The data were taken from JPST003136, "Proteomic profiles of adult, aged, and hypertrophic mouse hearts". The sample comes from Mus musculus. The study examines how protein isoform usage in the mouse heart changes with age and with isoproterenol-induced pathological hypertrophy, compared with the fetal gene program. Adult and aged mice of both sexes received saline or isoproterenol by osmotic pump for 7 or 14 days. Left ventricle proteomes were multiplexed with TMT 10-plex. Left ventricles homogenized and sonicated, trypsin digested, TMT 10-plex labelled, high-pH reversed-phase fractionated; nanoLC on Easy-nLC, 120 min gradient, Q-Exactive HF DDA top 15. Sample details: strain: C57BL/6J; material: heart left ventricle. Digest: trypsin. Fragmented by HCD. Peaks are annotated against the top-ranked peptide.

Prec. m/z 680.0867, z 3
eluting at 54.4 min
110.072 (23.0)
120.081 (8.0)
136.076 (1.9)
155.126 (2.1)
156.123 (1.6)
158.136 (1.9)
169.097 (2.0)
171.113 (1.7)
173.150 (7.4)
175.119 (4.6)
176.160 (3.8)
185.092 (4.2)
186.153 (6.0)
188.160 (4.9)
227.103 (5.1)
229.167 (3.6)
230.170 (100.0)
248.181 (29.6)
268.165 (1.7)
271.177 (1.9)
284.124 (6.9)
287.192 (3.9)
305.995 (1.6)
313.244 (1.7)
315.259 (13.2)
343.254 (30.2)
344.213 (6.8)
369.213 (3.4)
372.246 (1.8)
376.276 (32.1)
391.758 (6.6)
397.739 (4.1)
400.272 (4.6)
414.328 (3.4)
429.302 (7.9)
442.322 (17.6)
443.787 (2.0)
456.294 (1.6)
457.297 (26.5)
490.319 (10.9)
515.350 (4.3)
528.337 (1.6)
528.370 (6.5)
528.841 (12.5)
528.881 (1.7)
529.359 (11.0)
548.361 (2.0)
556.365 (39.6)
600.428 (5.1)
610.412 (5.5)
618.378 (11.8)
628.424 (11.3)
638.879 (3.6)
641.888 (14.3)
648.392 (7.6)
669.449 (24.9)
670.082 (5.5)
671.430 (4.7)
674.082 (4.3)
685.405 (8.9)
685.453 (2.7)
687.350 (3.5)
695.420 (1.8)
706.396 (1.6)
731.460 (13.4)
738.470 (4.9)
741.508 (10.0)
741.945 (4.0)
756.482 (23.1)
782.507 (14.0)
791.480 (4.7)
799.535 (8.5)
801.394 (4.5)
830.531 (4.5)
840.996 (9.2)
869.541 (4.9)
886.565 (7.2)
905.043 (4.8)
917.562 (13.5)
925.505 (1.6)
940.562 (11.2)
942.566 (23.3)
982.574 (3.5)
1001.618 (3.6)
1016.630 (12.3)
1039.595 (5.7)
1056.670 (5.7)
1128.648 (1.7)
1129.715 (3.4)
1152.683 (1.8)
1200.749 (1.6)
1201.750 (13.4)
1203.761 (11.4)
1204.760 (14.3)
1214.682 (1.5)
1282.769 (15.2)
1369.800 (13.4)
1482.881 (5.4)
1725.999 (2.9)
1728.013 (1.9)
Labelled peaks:
- 230.170: whole tag
- 556.365: b4+
- 376.276: y1+
- 457.297: b3+
- 669.449: b5+
- 756.482: b6+
- 1282.769: y10+
- 641.888: y10++
- 782.507: y5-NH3+
- 1369.800: y11+
- 528.841: y8++
- 685.405: y11++
- 799.535: y5+
- 429.302: a3+
- 886.565: y6+
- 284.124: internal PEG
- 344.213: b2+
- 391.758: y5-NH3++
- 528.370: a4+
- 1039.595: b9+
- 1056.670: y8+
- 1482.881: y12+
- 869.541: y6-NH3+
- 738.470: b6-H2O+
- 791.480: y13++
- 400.272: y5++
- 674.082: precursor-H2O+++
- 515.350: y2-NH3+
- 741.945: y12++
- 287.192: b1+
- 982.574: b8+
- 369.213: internal LSPA
- 685.453: y4-NH3+
- 443.787: y6++
- 1152.683: b10+
- 268.165: internal PAV
Peptide call: (+229.16)-GGLVISPEGLSPAVRK(+229.16)
Chance of being right: 99%
Runners-up: none found
Molecular formula: C86[13C]8H162N22[15N]2O25 | Mass error: +1.5 ppm | Bonds covered: 11 of 15 | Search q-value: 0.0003 | Observed mass: 2037.238 Da
Probably mixed in: (+229.16)-LVSVLQNK(+229.16)/2 at m/z 679.94, with b2+ 442.322, y2+ 490.319, b3+ 529.359, y3+ 618.378, b4+ 628.424, y4+ 731.460, b5+ 741.508, y5+ 830.531, y6+ 917.562, y7+ 1016.630